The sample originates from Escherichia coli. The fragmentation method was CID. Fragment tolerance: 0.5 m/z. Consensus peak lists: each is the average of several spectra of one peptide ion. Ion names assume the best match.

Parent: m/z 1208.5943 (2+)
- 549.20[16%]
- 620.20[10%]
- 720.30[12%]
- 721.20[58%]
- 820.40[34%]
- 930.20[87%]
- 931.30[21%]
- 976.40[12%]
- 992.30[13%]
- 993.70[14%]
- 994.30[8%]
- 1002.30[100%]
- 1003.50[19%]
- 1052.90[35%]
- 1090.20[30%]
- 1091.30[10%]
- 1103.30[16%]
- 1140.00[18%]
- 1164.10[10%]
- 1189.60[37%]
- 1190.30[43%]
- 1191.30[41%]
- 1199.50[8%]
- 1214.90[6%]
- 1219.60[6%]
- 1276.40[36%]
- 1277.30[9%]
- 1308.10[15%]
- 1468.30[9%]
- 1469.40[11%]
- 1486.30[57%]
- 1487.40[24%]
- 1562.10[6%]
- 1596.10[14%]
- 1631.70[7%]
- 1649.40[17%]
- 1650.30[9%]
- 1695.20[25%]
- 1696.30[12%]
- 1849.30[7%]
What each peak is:
| m/z | ion |
|---|---|
| 549.20 | y4 |
| 620.20 | y5 |
| 721.20 | y6 |
| 820.40 | y7 |
| 930.20 | b8 |
| 931.30 | b8+i |
| 976.40 | y9 |
| 1002.30 | y18²⁺ |
| 1052.90 | y19²⁺ |
| 1090.20 | y10 |
| 1091.30 | y10+i |
| 1103.30 | y20²⁺ |
| 1189.60 | y11 |
| 1199.50 | prec-H2O²⁺ |
| 1276.40 | y12 |
| 1277.30 | y12+i |
| 1486.30 | y14 |
| 1487.40 | y14+i |
| 1631.70 | y15-H2O |
Peptide call: Q(-17.03)VTTPEQYPLSVNGVVTAC(+57.02)NQK
Probability: 0.99
Lower-ranked matches: none in contention
Mods: cyclisation to pyroglutamate on Q1 and carbamidomethylation on C19; Chemical formula: C104H166N28O36S; Theoretical neutral mass: 2415.1740 Da; Protein's organism: Escherichia coli; Residues the ladder does not order: Q1-V2, P5-Y8, P9-L10, G14-V15, C19-K22